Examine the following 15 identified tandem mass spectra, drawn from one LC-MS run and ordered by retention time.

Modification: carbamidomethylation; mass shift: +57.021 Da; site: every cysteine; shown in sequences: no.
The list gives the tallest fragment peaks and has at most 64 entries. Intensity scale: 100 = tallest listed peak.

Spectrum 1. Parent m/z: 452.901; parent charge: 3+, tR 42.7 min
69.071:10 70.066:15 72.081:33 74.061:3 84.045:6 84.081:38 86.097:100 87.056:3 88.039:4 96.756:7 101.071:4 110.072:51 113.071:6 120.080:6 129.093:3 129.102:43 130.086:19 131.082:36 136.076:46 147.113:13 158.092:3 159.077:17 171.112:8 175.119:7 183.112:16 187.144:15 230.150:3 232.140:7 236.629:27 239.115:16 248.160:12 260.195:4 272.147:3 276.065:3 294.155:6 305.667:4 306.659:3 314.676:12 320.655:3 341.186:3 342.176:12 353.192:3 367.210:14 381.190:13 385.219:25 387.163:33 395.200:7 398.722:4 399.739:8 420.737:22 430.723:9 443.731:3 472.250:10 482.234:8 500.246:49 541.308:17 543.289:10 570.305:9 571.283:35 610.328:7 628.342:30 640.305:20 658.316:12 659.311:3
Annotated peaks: y1 147.113, y1++ 74.061, y2 248.160, y3 385.219, y5 541.308, y6 628.342, y6++ 314.676, y11++ 543.289, b3 387.163, b4 500.246, b5 571.283, b6 658.316, y1-H2O 129.102, y1-NH3 130.086, y2-H2O 230.150, y3-H2O 367.210, y6-H2O 610.328, y6-H2O++ 305.667, y7-H2O++ 341.186, b4-H2O 482.234, b6-H2O 640.305, b6-H2O++ 320.655, a1 88.039, a4 472.250, AS-CO internal 131.082, AS internal 159.077, HT internal 239.115, GVH internal 294.155, SGVH internal 381.190, imm V 72.081, imm K-NH3 84.081, imm L/I 86.097, imm H 110.072
ID: DRDIASASGVHTK
Certainty: near certain
Matched intensity: 71%; Protein match: Anoctamin (TRIADDRAFT_54261, B3RRJ5); Observed mass: 1355.681 Da; Order taken from the database: D1-R2, G9-V10

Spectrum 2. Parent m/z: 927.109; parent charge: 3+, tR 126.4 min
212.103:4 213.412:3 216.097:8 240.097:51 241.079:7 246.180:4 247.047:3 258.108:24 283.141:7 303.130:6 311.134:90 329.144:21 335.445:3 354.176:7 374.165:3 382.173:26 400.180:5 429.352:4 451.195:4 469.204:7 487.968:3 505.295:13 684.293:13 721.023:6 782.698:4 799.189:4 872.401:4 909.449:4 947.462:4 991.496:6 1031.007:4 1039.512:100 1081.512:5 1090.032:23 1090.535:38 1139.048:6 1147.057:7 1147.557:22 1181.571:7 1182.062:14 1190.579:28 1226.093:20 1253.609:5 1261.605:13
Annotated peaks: y2 246.180, y5 505.295, y17++ 947.462, y19++ 1039.512, y20++ 1090.032, y21++ 1147.057, y22++ 1190.579, y23++ 1226.093, y24++ 1261.605, b2 258.108, b3 329.144, b4 400.180, y19-NH3++ 1031.007, y20-NH3++ 1081.512, y22-H2O++ 1181.571, y22-NH3++ 1182.062, b2-H2O 240.097, b2-NH3 241.079, b3-H2O 311.134, b4-H2O 382.173, b5-H2O 469.204, b7-H2O 684.293, NT internal 216.097, SNT internal 303.130, ASNT internal 374.165, y20++ M+1 1090.535
ID: EQAASNTPSSNQSETVRENMISTAVK
Certainty: very likely
Matched intensity: 85%; Protein match: Peroxisomal membrane protein PEX14 (TRIADDRAFT_57725, B3S087); Observed mass: 2778.305 Da; Order taken from the database: E1-Q2, P8-S9, S10-I21, S22-A24, V25-K26

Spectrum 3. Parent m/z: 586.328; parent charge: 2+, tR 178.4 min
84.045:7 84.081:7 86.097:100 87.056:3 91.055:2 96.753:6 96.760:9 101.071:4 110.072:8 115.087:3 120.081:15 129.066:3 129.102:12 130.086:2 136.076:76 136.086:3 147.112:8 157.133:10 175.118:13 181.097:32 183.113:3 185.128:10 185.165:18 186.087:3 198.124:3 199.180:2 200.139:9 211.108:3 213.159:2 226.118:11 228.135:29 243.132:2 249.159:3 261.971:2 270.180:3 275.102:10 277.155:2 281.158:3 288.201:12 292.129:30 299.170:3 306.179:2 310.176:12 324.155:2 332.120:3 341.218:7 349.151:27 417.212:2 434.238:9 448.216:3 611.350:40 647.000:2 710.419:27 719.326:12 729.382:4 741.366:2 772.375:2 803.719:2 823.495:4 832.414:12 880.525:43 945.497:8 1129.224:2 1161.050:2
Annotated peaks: y1 175.118, y2 288.201, y5 611.350, y5++ 306.179, y6 710.419, y7 823.495, y8 880.525, b2 292.129, b3 349.151, b2-NH3 275.102, b3-NH3 332.120, IV-CO internal 185.165, QG internal 186.087, IV internal 213.159, EL internal 243.132, GIV internal 270.180, QGI internal 299.170, PPE internal 324.155, imm E-H2O 84.045, imm L/I 86.097, imm Q 101.071, imm Y 136.076
ID: YQGIVPPELR
Certainty: near certain
Matched intensity: 60%; Protein match: Angiotensin-converting enzyme (TRIADDRAFT_37492, B3RUA8); Observed mass: 1170.641 Da; Order taken from the database: Y1-Q2, P6-E8

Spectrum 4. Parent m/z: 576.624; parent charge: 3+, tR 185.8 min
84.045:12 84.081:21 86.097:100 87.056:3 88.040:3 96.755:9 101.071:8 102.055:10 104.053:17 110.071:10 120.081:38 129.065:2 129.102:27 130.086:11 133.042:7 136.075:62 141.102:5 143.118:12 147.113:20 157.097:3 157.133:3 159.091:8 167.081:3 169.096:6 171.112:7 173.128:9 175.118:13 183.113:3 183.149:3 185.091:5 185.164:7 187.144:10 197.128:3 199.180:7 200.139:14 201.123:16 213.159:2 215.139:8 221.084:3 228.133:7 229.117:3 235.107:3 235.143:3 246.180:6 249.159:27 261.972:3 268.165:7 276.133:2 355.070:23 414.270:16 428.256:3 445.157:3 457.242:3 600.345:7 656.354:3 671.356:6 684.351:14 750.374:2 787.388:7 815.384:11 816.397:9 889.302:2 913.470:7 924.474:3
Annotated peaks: y1 147.113, y2 246.180, y4 414.270, y5 600.345, y8 913.470, y8++ 457.242, y13++ 750.374, b2 229.117, b6 684.351, b7 815.384, y1-H2O 129.102, y1-NH3 130.086, a2 201.123, a6 656.354, a7 787.388, PAV internal 268.165, imm E-H2O 84.045, imm K-NH3 84.081, imm E 102.055, imm M 104.053, imm W 159.091
ID: VEMRPAMPSEWPAVK
Certainty: near certain
Matched intensity: 33%; Protein match: ATP synthase subunit (TRIADDRAFT_51313, B3RIG8); Observed mass: 1726.850 Da; Order taken from the database: V1-E2, M3-A6, P8-E10, P12-A13

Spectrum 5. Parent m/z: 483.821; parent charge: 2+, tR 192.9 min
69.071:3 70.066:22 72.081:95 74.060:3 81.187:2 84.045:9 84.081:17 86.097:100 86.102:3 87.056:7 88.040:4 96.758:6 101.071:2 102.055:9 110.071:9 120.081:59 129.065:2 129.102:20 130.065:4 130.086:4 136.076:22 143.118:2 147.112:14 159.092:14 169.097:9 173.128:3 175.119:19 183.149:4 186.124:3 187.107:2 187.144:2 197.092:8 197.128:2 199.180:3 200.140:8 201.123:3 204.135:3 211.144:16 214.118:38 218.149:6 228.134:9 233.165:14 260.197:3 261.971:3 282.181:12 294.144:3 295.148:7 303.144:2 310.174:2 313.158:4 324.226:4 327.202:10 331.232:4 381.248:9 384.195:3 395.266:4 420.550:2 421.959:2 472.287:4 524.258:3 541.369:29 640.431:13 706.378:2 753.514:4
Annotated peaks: y1 147.112, y2 218.149, y3 331.232, y5 541.369, y6 640.431, y7 753.514, b2 214.118, b3 327.202, y1-H2O 129.102, y1-NH3 130.086, y2-H2O 200.140, y2-NH3 201.123, b2-NH3 197.092, b3-NH3 310.174, a2 186.124, PI-CO internal 183.149, VP internal 197.128, PI internal 211.144, NI internal 228.134, PII internal 324.226, PIIA internal 395.266, imm P 70.066, imm V 72.081, imm K-NH3 84.081, imm L/I 86.097, imm N 87.056
ID: VNIVPIIAK
Certainty: near certain
Matched intensity: 63%; Protein match: Septin (TRIADDRAFT_55770, B3RVT7); Observed mass: 965.627 Da; Order taken from the database: V1-N2, P5-I6

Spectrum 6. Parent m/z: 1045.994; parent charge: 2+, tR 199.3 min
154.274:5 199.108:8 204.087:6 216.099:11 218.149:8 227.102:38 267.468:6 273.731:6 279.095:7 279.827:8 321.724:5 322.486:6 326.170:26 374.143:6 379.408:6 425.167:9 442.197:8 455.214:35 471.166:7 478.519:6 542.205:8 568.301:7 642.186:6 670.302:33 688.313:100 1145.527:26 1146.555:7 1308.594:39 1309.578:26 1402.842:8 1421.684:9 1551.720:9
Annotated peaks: y2 218.149, y6 688.313, y11 1145.527, y12 1308.594, y13 1421.684, b2 216.099, b4 442.197, b6 670.302, b4-NH3 425.167, PE-CO internal 199.108, PE internal 227.102, PEV internal 326.170, PEVE internal 455.214, PEEDA internal 542.205
ID: TNPEVEIYGTEGIPEEDAK
Certainty: very likely
Matched intensity: 72%; Protein match: C2H2-type domain-containing protein (TRIADDRAFT_52848, B3RMI1); Observed mass: 2089.973 Da; Order taken from the database: T1-N2, P3-E4, V5-E6, G9-I13, P14-D17, A18-K19

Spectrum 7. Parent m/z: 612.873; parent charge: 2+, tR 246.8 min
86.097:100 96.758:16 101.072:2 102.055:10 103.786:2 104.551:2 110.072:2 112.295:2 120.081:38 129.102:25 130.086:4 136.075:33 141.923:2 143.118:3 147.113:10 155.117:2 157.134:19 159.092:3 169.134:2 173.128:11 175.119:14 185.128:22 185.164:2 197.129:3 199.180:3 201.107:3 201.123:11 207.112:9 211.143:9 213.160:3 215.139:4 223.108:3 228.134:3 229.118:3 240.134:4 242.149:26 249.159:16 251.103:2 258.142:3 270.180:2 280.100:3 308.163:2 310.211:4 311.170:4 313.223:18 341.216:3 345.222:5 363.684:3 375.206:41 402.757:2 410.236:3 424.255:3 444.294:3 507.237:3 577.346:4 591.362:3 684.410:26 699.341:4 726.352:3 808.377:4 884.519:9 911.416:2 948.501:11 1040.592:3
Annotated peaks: y1 147.113, y3 375.206, y6 684.410, y8 884.519, b2 185.128, b3 242.149, b4 341.216, y1-H2O 129.102, y1-NH3 130.086, b5-H2O 424.255, a2 157.134, a4 313.223, VP-CO internal 169.134, VT-CO internal 173.128, LV-CO internal 185.164, VP internal 197.129, VT internal 201.123, PL internal 211.143, LV internal 213.160, AGV internal 228.134, GVT-H2O internal 240.134, GVT internal 258.142, VPL internal 310.211, imm L/I 86.097
ID: LAGVTVPLVPMK
Certainty: near certain
Matched intensity: 60%; Protein match: Sarcosine dehydrogenase, mitochondrial (TRIADDRAFT_53512, B3RPF1); Observed mass: 1223.731 Da; Order taken from the database: L1-A2, T5-V6, P7-V9, P10-M11

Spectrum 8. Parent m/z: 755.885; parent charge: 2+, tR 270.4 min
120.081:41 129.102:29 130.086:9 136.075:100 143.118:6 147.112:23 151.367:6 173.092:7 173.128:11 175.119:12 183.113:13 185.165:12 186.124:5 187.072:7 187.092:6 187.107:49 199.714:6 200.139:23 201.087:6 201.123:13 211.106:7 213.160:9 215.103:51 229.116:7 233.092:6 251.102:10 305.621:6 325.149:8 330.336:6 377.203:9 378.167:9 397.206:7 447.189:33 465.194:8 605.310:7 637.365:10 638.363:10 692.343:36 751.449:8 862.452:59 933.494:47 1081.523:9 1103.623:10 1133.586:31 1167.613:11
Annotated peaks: y1 147.112, y3 377.203, y5 605.310, y6 692.343, y8 862.452, y9 933.494, y11 1133.586, b2 215.103, b3 378.167, b4 465.194, y1-H2O 129.102, y1-NH3 130.086, b4-H2O 447.189, a2 187.107, SL-CO internal 173.128, SL-H2O internal 183.113, SL internal 201.123, LD internal 229.116, YS-H2O internal 233.092, YS internal 251.102, imm Y 136.075
ID: DVYSLAGISLDTEK
Certainty: near certain
Matched intensity: 70%; Protein match: Phenylalanine--tRNA ligase beta subunit (TRIADDRAFT_50402, B3RZG9); Observed mass: 1509.755 Da; Order taken from the database: D1-V2, G7-I8, L10-D11, T12-E13

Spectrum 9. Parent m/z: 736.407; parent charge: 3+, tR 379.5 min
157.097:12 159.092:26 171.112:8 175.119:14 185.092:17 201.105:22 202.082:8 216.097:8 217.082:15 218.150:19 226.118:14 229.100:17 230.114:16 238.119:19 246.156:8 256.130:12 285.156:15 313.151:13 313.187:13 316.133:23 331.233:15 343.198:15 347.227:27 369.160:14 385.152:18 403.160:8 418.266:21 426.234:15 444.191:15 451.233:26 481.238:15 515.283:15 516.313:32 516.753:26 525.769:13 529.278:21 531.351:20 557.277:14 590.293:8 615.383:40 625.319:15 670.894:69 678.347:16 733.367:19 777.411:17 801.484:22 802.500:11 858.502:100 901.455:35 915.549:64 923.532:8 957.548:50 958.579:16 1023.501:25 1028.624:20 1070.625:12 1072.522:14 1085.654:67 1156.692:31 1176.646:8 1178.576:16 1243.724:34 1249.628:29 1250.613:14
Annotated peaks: y1 175.119, y6 733.367, y8 901.455, y8++ 451.233, y10 1072.522, b2 171.112, b12 923.532
ID: IGIAAVGGAVGGIVGNPADMVNVR
Certainty: very likely
Matched intensity: 9%; Protein match: Mitochondrial dicarboxylate carrier (TRIADDRAFT_21144, B3RMT7); Observed mass: 2206.199 Da; Order taken from the database: I1-G2, I3-G12, I13-V14, G15-N16, P17-A18, D19-V23

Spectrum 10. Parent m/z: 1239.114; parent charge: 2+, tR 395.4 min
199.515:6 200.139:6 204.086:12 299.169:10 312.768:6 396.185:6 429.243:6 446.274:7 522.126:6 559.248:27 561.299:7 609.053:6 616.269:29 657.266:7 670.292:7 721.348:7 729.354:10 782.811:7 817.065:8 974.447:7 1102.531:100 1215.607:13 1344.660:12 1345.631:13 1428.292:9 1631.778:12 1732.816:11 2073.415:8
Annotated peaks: y3 446.274, y4 561.299, y9 1102.531, y10 1215.607, y11 1344.660, b3 299.169, y3-NH3 429.243, b4-NH3 396.185, b5-NH3 559.248, b6-NH3 616.269, b7-NH3 729.354, a2 200.139, PSELDD internal 657.266
ID: QVANYGLTTNAEIPSELDDWLK
Certainty: very likely
Matched intensity: 66%; Protein match: VHS domain-containing protein (TRIADDRAFT_63602, B3RMS9); Observed mass: 2476.213 Da; Order taken from the database: Q1-A3, N4-A11, P14-D18, W20-K22

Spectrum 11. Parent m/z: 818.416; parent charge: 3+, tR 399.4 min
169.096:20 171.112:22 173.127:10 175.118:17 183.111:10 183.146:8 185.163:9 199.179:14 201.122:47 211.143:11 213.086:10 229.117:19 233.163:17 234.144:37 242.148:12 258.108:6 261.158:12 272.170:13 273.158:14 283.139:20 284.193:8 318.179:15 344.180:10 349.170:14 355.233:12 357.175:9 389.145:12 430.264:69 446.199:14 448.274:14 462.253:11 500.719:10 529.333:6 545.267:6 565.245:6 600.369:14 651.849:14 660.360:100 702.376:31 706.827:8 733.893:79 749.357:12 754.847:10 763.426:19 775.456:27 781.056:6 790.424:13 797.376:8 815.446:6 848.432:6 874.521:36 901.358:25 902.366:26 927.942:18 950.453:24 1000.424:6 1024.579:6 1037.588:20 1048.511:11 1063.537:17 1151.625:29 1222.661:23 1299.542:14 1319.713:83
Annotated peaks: y2 234.144, y4 430.264, y5 529.333, y6 600.369, y7 763.426, b7 901.358, b8 1000.424, b8++ 500.719, b9++ 565.245, b11-H2O 1299.542, b12-H2O++ 706.827, b7 M+1 902.366
ID: HIYEDNEVESTIFIYAVPVSK
Certainty: very likely
Matched intensity: 19%; Protein match: Twinfilin (TRIADDRAFT_50159, B3RUU2); Observed mass: 2452.226 Da; Order taken from the database: H1-E7, S10-I14, P18-V19, S20-K21

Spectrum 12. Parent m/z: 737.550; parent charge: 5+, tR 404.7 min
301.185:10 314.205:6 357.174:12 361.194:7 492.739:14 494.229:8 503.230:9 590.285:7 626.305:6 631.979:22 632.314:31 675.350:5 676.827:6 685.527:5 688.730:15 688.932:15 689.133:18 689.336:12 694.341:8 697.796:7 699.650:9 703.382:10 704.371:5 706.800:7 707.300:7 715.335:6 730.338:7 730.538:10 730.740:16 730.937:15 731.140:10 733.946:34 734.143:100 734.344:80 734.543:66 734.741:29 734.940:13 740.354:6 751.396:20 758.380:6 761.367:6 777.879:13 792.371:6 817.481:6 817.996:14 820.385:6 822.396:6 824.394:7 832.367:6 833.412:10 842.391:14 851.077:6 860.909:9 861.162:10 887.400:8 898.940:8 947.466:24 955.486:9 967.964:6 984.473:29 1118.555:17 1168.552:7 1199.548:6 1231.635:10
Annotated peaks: y2 361.194, y4 626.305, y5 740.354, y7 984.473, y7++ 492.739, y12++ 777.879, y13++ 842.391, y14++ 898.940, y15++ 947.466, y15+++ 631.979, y27^5 688.730, b8++ 503.230, b11++ 706.800, y10-NH3++ 676.827, b8-H2O++ 494.229, b11-H2O++ 697.796, prec-H2O^5 733.946, prec-NH3^5 734.143, y15+++ M+1 632.314, y27^5 M+1 688.932, y27^5 M+2 689.133, y27^5 M+3 689.336, b11++ M+1 707.300, prec-NH3^5 M+1 734.344, prec-NH3^5 M+2 734.543, prec-NH3^5 M+3 734.741
ID: EDFKDRVDEYDYSKPLEGQQEKPFNQHWR
Certainty: very likely
Matched intensity: 64%; Protein match: Succinate dehydrogenase [ubiquinone] flavoprotein subunit, mitochondrial (TRIADDRAFT_38520, B3SD21); Observed mass: 3682.714 Da; Order taken from the database: E1-D2, F3-D8, E9-D11, Y12-K14, G18-K22, P23-F24, Q26-H27, W28-R29

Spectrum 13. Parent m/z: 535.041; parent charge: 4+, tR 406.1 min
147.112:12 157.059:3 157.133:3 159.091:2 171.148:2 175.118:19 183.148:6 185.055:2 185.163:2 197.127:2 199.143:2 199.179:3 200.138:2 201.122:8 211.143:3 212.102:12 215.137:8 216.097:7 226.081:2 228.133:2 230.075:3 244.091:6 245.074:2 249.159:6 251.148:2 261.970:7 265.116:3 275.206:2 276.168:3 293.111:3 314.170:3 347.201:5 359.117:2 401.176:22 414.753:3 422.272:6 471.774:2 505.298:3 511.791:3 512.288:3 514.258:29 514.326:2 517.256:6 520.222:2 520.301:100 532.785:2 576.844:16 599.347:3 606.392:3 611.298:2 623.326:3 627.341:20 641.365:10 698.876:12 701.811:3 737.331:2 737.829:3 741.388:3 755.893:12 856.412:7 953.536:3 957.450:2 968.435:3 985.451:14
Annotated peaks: y1 175.118, y7++ 414.753, y8++ 471.774, y9++ 520.301, y9+++ 347.201, y10++ 576.844, y11++ 641.365, y12++ 698.876, y13++ 755.893, b3 401.176, b4 514.258, b5 627.341, b5++ 314.170, b6 741.388, b7 856.412, b8 985.451, y9-NH3++ 511.791, b8-NH3 968.435, a5 599.347, IP-CO internal 183.148, LN-CO internal 200.138, IP internal 211.143, PN internal 212.102, LN internal 228.133, ND internal 230.075, ED internal 245.074, NDE internal 359.117, y9-NH3++ M+1 512.288
ID: REDLLNDEIPNIAEALRR
Certainty: near certain
Matched intensity: 71%; Protein match: Cytochrome b-c1 complex subunit 7 (TRIADDRAFT_63961, B3RYH5); Observed mass: 2136.135 Da; Order taken from the database: R1-D3, I12-R17

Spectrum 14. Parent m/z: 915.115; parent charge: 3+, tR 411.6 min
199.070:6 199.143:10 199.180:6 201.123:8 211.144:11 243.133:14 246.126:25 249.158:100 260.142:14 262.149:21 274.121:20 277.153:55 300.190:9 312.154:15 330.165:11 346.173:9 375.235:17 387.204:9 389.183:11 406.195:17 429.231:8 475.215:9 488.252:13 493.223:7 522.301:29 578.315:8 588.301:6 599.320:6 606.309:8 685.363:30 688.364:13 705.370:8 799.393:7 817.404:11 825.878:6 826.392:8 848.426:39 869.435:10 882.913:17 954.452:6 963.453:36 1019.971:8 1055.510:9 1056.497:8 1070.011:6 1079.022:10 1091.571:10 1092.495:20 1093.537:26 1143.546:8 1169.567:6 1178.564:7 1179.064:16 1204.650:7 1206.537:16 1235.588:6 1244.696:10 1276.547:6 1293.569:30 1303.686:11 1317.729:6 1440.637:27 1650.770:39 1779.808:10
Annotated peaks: y2 262.149, y3 375.235, y4 522.301, y5 685.363, y6 848.426, y7 963.453, y8 1092.495, y9 1206.537, y10 1293.569, y11 1440.637, y13 1650.770, y14 1779.808, y15++ 954.452, y16++ 1019.971, y19++ 1169.567, b2 277.153, b3 406.195, b4 493.223, b5 606.309, b11 1303.686, y10-NH3 1276.547, b4-H2O 475.215, b5-H2O 588.301, a2 249.158, a5 578.315, SL internal 201.123, PI internal 211.144, LE internal 243.133, MK internal 260.142, SLV internal 300.190, LES-H2O internal 312.154, LES internal 330.165, MKE internal 389.183, ESLV internal 429.231, VMKE internal 488.252
ID: YLESLVMKEPIFSNEDYYFLSR
Certainty: near certain
Matched intensity: 69%; Protein match: Acyl-coenzyme A oxidase (TRIADDRAFT_38001, B3S2B0); Observed mass: 2742.323 Da; Order taken from the database: Y1-L2, P10-I11, S21-R22

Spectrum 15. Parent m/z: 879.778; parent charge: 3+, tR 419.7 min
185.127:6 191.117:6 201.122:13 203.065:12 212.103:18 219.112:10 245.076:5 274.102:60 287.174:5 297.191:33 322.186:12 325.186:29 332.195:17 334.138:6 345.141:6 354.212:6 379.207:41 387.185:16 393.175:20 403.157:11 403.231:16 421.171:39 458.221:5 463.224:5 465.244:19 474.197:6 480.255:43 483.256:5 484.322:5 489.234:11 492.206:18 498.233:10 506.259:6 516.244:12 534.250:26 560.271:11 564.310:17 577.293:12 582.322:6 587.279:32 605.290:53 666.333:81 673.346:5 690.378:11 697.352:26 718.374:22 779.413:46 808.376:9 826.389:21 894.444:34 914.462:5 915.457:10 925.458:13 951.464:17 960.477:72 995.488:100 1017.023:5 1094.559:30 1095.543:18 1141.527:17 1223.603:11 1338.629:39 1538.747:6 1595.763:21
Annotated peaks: y2 322.186, y3 379.207, y4 480.255, y5 666.333, y6 779.413, y7 894.444, y8 995.488, y9 1094.559, y10 1223.603, y11 1338.629, y13 1538.747, y14 1595.763, y18++ 960.477, y19++ 1017.023, b2 203.065, b3 274.102, b4 421.171, b5 534.250, b6 605.290, b7 718.374, y4-NH3 463.224, y18-H2O++ 951.464, b4-H2O 403.157, b5-H2O 516.244, b6-H2O 587.279, a4 393.175, a5 506.259, a6 577.293, a7 690.378, IA internal 185.127, AF-CO internal 191.117, TV internal 201.122, PGG internal 212.103, AF internal 219.112, DE internal 245.076, LPGG internal 325.186, AFI internal 332.195, DAF internal 334.138, AFIA internal 403.231, PGGIGT internal 483.256
ID: SDAFIALPGGIGTVDEVTDIWTGFR
Certainty: near certain
Matched intensity: 77%; Protein match: Cytokinin riboside 5'-monophosphate phosphoribohydrolase (TRIADDRAFT_61856, B3SC66); Observed mass: 2636.312 Da; Order taken from the database: S1-D2, P8-I11, T13-V14, F24-R25

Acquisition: The sample derives from Trichoplax sp. H2. Experimental condition: material: whole animals. Protease: trypsin. Peptides were fragmented with HCD and the spectra were recorded on Q Exactive.